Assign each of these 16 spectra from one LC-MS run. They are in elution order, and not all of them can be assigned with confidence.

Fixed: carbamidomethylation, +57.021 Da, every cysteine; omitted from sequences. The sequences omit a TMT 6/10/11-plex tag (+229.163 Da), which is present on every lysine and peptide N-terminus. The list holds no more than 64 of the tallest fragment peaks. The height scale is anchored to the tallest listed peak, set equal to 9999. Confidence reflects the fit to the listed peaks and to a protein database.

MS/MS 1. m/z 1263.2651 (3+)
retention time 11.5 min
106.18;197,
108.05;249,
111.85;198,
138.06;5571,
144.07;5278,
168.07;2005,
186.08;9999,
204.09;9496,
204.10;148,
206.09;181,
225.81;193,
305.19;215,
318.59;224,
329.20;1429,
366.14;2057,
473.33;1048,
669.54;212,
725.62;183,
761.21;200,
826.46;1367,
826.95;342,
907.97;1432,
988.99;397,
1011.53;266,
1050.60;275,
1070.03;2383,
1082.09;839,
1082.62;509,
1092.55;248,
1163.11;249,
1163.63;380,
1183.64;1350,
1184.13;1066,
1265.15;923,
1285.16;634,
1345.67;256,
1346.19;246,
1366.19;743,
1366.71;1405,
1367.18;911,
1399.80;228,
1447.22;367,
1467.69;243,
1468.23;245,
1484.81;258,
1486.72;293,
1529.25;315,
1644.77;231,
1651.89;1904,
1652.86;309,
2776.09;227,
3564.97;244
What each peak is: nothing assigned
Top candidate: no peptide assigned

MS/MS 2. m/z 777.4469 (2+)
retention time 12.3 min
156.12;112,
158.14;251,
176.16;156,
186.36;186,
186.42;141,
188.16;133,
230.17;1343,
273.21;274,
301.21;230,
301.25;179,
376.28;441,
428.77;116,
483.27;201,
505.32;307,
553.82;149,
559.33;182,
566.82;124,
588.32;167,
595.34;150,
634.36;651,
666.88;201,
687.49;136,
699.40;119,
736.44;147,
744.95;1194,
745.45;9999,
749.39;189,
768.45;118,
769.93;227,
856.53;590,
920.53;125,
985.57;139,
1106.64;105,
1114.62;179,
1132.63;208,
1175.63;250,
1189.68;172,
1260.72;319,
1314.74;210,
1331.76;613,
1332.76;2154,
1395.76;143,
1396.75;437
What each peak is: 745.45 (parent-CH4SO++), 230.17 (whole tag), 634.36 (y3), 856.53 (b4-CH4SO), 376.28 (y1), 505.32 (y2), 273.21 (a1), 301.21 (b1), 749.39 (y4), 1114.62 (b6-CH4SO), 1189.68 (y6-CH4SO), 553.82 (y5++), 985.57 (b5-CH4SO), 920.53 (b4), 768.45 (parent-H2O++), 1106.64 (y5)
Top candidate: AM(ox)KDEEK
Confidence in the match: probable
Alternative assignments: none close

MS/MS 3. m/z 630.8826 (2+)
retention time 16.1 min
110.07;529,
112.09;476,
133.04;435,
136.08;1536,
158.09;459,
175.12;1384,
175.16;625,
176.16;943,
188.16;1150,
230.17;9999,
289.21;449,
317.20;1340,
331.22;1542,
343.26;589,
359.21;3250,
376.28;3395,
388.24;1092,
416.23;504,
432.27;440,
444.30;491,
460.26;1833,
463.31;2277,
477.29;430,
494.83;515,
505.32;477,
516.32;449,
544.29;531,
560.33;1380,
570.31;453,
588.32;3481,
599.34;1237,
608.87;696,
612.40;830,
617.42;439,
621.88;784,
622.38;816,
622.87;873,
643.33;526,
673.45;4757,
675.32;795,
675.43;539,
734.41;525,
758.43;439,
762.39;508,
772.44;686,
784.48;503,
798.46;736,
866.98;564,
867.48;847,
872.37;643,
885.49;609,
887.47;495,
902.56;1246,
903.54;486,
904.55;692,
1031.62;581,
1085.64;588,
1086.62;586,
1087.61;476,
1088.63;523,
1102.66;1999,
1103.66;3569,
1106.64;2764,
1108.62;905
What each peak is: 230.17 (whole tag), 673.45 (y4), 588.32 (b3), 376.28 (y1), 359.21 (b1), 463.31 (y2), 460.26 (b2), 331.22 (a1), 560.33 (a3), 902.56 (y6), 867.48 (b6-H2O), 622.38 (parent-NH3++), 621.88 (parent-H2O++), 798.46 (b5), 885.49 (b6), 784.48 (y5-NH3), 570.31 (b3-H2O), 432.27 (a2)
Top candidate: ETQPISK
Confidence in the match: confident
Alternative assignments: none close

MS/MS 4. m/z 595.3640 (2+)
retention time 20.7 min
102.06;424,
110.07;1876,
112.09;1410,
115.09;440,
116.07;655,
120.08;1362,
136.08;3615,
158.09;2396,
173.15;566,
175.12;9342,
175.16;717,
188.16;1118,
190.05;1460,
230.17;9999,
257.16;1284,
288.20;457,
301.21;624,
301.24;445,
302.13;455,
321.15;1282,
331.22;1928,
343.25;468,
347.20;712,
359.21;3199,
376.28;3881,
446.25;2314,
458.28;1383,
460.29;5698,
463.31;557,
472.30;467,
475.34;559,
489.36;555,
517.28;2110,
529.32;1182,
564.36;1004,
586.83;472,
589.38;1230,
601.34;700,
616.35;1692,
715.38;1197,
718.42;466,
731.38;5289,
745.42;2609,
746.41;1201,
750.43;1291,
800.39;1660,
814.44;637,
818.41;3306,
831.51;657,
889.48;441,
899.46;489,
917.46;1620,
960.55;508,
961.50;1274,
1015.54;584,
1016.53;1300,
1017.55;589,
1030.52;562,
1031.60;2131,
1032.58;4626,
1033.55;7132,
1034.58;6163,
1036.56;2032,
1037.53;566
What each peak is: 230.17 (whole tag), 376.28 (y1), 359.21 (b1), 446.25 (b2), 517.28 (b3), 331.22 (a1), 715.38 (b5), 831.51 (y6), 814.44 (b6), 475.34 (y2), 102.06 (E immonium)
Top candidate: ESAPTVK
Confidence in the match: possible
Alternative assignments: none close
Probable co-eluting peptide: TDAVDSVVR, charge 2, m/z 595.83; its peaks: 175.12 (y1), 460.29 (y4), 616.35 (b4), 731.38 (b5), 745.42 (y7), 818.41 (b6)

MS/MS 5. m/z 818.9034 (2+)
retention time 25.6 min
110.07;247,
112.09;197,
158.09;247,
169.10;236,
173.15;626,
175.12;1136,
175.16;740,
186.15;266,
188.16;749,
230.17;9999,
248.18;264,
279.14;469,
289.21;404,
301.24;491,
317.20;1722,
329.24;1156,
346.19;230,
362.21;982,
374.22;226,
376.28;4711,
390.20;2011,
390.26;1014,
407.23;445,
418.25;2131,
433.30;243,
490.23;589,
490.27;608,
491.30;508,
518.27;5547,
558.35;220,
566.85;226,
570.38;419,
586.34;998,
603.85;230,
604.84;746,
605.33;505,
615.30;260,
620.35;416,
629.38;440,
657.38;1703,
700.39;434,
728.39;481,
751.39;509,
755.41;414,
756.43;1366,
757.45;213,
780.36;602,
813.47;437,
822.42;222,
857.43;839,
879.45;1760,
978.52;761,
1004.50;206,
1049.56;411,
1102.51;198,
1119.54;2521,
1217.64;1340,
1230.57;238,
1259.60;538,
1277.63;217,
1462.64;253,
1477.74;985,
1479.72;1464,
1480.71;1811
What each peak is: 230.17 (whole tag), 518.27 (b2), 1119.54 (b7), 390.20 (b1), 175.12 (y1), 362.21 (a1), 857.43 (b5), 490.27 (a2), 780.36 (y7), 728.39 (b4), 615.30 (b3), 158.09 (y1-NH3), 1230.57 (y11-NH3), 346.19 (y3), 1004.50 (b6), 1102.51 (b7-NH3), 112.09 (R-NH3 immonium)
Top candidate: CQPIEFDATGNR
Confidence in the match: confident
Alternative assignments: none close
Probable co-eluting peptide: STPAAVGAMEDK, charge 2, m/z 817.95; its peaks: 376.28 (y1), 418.25 (b2), 491.30 (y2), 620.35 (y3), 657.38 (b5), 751.39 (y4), 813.47 (b7), 822.42 (y5), 879.45 (y6), 978.52 (y7), 1217.64 (y10)

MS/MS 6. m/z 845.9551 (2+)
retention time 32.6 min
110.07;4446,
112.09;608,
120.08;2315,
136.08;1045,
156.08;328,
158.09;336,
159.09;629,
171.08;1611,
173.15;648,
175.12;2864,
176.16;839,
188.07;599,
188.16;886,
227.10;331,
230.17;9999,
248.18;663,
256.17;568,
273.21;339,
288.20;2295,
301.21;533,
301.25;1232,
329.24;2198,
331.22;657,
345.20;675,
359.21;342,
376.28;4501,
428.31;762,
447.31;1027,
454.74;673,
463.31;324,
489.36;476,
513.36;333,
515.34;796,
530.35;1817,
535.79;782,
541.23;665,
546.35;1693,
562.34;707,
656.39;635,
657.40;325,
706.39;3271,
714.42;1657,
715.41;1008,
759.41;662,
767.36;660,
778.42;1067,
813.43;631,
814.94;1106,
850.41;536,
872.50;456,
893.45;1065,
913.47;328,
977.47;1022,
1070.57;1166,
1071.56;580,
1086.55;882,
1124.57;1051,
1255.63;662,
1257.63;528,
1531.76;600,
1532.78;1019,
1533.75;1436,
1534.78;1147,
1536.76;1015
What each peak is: 230.17 (whole tag), 175.12 (y1), 120.08 (F immonium), 288.20 (y2), 714.42 (y6), 715.41 (b5), 1086.55 (y9-H2O), 112.09 (R-NH3 immonium), 301.21 (b1), 273.21 (a1), 158.09 (y1-NH3)
Top candidate: ATNAQFDSPEILR
Confidence in the match: possible
Alternative assignments: none close

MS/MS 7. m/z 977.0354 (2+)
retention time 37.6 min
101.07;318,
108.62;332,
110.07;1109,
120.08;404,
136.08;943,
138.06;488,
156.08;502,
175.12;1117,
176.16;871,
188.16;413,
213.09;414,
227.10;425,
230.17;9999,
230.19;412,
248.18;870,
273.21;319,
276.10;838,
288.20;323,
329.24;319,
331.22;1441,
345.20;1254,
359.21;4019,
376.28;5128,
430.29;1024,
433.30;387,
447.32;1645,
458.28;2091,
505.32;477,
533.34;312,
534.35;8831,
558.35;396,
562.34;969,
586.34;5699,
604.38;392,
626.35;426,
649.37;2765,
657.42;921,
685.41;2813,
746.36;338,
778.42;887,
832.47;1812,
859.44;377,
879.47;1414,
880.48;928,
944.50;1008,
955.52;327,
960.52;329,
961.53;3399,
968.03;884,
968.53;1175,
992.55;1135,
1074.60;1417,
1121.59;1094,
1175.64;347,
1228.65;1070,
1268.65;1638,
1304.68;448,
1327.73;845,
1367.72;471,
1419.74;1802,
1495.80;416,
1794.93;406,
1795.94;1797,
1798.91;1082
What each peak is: nothing assigned
Top candidate: no confident match
Part of the spectrum fits: EVQVFEITENSAK, charge 2, m/z 976.54; its peaks: 376.28 (y1), 447.32 (y2), 458.28 (b2), 534.35 (y3), 586.34 (b3), 685.41 (b4), 832.47 (b5), 1074.60 (b7), 1175.64 (b8)

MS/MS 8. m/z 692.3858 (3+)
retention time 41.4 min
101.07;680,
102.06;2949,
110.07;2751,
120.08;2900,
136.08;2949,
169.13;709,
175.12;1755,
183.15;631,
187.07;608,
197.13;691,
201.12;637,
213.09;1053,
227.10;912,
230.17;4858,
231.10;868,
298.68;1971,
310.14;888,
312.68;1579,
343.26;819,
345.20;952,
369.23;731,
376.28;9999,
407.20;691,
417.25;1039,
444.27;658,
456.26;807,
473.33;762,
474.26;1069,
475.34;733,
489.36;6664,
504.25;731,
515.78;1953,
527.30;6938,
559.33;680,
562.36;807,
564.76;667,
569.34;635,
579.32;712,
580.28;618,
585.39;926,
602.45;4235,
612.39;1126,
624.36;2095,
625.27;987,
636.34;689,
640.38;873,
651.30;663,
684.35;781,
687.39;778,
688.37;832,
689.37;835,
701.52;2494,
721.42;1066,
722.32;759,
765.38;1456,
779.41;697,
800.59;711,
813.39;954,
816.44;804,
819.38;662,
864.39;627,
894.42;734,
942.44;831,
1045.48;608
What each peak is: nothing assigned
Top candidate: unknown

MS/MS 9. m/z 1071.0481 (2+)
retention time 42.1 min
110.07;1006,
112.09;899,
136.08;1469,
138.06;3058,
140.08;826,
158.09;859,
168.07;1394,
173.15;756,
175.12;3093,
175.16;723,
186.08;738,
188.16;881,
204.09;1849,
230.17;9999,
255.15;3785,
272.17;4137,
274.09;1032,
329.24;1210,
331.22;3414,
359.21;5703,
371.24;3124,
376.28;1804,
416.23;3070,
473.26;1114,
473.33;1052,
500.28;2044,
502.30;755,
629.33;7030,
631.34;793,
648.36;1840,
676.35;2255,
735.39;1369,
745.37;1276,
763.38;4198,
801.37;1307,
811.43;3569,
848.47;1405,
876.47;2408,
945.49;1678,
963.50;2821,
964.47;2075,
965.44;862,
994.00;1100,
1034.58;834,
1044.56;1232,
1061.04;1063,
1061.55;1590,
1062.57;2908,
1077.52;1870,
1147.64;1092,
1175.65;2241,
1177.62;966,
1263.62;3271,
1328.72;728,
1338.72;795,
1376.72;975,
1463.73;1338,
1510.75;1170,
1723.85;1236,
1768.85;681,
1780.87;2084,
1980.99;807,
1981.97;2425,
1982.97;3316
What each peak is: nothing assigned
Top candidate: no peptide assigned

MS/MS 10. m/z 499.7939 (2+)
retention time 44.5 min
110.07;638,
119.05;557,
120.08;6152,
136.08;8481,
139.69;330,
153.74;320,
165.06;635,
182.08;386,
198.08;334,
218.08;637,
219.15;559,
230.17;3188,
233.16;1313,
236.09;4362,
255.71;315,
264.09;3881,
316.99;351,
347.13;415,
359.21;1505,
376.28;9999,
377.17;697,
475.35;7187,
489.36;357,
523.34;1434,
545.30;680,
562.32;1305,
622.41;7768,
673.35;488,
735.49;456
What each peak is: nothing assigned
Top candidate: unknown

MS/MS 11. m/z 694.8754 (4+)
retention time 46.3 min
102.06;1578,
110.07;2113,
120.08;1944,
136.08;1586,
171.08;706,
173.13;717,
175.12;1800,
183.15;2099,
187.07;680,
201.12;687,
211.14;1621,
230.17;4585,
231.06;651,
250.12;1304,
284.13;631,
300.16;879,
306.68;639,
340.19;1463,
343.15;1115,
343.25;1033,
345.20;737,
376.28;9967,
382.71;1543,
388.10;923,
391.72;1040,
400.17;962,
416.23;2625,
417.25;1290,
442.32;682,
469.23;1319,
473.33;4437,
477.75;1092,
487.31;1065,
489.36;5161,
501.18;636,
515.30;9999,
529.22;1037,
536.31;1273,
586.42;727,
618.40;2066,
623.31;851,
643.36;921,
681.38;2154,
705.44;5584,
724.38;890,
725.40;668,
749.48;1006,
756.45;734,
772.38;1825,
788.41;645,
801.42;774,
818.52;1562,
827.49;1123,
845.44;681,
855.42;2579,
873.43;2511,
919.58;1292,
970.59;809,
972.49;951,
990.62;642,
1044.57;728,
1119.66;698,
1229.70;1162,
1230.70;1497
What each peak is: 515.30 (b3), 376.28 (y1), 705.44 (y4), 489.36 (y2), 230.17 (whole tag), 416.23 (b2), 855.42 (b6-H2O), 873.43 (b6), 183.15 (PL-CO internal), 618.40 (y3), 772.38 (b5), 211.14 (PL internal), 102.06 (E immonium), 818.52 (y5), 340.19 (PLE internal), 469.23 (PLEE internal), 919.58 (y6), 487.31 (a3), 972.49 (b7), 173.13 (TV-CO internal), 201.12 (TV internal), 845.44 (a6)
Top candidate: GEVPCTVTSASPLEEATLSELK
Confidence in the match: confident
Alternative assignments: none close

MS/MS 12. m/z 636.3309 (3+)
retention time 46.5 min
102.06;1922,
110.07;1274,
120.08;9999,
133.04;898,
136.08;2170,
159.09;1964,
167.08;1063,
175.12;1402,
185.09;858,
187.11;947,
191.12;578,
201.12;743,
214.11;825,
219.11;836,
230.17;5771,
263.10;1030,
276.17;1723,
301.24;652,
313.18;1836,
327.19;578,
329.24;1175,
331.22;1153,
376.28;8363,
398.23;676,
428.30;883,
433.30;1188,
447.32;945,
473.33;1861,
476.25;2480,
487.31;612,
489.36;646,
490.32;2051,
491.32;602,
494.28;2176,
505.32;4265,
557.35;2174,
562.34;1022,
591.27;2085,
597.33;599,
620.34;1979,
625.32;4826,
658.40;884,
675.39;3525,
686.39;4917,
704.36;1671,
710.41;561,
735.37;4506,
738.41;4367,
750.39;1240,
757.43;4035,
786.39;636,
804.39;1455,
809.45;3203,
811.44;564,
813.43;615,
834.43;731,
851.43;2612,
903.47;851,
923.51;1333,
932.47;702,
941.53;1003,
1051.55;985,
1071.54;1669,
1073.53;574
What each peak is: nothing assigned
Top candidate: no confident match
Part of the spectrum fits: VVEEAPSIFLDAETR, charge 3, m/z 635.68; its peaks: 175.12 (y1), 276.17 (y2), 428.30 (b2), 476.25 (y4), 557.35 (b3), 591.27 (y5), 686.39 (b4), 704.36 (y6), 757.43 (b5), 851.43 (y7)

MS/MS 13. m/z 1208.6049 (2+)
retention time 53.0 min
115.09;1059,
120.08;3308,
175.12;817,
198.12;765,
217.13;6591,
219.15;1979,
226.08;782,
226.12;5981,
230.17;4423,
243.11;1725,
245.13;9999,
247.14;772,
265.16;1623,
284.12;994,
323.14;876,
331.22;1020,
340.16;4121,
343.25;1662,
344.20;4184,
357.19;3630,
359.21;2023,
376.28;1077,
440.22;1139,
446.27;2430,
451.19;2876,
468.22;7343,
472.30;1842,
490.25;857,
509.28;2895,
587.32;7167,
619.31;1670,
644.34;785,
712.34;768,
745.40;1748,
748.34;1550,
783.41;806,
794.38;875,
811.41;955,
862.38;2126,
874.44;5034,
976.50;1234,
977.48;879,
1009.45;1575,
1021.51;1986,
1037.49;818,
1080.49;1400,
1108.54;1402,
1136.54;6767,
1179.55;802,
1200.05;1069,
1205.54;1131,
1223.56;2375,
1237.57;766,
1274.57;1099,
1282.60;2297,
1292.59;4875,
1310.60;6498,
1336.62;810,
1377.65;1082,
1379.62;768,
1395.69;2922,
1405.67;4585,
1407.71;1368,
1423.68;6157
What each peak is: nothing assigned
Top candidate: unknown

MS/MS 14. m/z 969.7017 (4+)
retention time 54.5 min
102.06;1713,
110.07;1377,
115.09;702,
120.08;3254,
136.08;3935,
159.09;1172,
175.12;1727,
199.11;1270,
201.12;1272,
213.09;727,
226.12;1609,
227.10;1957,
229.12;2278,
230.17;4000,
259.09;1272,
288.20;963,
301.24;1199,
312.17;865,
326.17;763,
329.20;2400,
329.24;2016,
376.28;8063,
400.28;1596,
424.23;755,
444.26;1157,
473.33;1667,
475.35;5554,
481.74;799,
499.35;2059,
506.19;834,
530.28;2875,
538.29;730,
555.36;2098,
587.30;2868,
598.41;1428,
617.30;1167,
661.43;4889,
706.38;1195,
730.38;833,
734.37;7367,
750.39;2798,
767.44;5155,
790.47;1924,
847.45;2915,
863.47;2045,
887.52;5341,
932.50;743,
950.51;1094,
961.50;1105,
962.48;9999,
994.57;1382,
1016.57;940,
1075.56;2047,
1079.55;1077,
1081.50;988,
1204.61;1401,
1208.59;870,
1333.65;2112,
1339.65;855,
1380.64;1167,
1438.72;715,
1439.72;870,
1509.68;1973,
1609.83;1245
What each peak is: nothing assigned
Top candidate: no peptide assigned

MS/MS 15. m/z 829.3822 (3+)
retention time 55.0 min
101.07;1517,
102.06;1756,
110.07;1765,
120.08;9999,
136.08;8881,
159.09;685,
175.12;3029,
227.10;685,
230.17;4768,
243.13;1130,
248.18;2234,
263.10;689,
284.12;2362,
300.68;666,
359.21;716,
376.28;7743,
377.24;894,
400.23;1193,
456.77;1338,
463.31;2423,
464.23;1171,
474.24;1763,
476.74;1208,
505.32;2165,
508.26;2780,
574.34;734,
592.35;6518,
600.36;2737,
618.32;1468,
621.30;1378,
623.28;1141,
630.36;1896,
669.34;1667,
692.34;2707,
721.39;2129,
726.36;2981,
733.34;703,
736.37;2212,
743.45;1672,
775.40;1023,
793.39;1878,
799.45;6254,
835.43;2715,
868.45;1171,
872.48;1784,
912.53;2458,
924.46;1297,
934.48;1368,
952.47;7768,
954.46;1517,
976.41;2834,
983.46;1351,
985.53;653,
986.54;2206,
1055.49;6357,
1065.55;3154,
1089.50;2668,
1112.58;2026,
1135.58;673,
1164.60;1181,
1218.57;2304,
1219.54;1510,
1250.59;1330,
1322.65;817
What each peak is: nothing assigned
Top candidate: none found

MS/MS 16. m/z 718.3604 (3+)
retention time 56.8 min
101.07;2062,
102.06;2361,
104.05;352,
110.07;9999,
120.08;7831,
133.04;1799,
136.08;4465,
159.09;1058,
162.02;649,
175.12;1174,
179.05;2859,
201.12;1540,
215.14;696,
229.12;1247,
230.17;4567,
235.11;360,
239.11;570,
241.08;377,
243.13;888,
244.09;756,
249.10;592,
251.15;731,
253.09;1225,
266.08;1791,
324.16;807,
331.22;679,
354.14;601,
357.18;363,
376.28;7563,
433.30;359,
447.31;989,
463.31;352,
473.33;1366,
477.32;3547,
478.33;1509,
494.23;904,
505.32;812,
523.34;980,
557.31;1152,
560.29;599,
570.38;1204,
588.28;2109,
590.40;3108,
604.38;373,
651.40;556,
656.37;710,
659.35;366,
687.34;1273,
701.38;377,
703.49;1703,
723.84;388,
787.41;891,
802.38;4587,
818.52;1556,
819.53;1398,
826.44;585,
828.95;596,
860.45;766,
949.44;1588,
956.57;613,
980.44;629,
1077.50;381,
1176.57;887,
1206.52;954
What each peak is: nothing assigned
Top candidate: none found

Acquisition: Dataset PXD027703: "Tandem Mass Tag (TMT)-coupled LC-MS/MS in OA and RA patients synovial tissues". Taxon: Homo sapiens. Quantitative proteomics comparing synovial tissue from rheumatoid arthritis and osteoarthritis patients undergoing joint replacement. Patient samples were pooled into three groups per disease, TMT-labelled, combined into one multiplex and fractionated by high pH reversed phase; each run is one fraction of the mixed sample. Conditions of this sample: run type: fraction series; material: synovial tissue; mixed groups: rheumatoid arthritis pools and osteoarthritis pools; extract: high pH reversed-phase peptide fraction. Digestion enzyme: trypsin. The measurements used Q Exactive as the mass spectrometer and HCD for fragmentation.